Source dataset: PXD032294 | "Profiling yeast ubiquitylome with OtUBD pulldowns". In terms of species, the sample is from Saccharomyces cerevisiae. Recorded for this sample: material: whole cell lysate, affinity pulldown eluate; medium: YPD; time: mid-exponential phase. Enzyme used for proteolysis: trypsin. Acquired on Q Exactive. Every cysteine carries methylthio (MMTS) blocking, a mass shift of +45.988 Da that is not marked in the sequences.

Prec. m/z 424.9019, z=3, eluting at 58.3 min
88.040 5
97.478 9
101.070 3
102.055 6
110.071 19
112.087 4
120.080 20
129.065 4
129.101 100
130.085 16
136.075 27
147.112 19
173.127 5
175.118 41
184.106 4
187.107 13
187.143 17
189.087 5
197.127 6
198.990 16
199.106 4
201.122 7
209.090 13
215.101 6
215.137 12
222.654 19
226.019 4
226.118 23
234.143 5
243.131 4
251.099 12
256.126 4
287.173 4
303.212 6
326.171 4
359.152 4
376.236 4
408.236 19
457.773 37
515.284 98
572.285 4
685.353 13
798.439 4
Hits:
- DKDVIEEIRR - 99%
PTMs: none | Precursor error: +0.4 ppm | Explained intensity: 48% | Backbone bonds with an ion: 6 of 9 | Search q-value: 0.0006 | Taxon: Saccharomyces cerevisiae
Peaks accounted for: [(515.284, "y8++"), (175.118, "y1"), (457.773, "y7++"), (226.118, "b2-H2O"), (408.236, "y6++"), (222.654, "y3++"), (187.107, "int DV-CO"), (685.353, "y5-NH3"), (215.137, "int IE-CO"), (102.055, "E immonium"), (215.101, "int DV"), (88.040, "a1"), (287.173, "y4++"), (798.439, "y6-NH3"), (243.131, "int IE"), (359.152, "b3"), (112.087, "R-NH3 immonium")]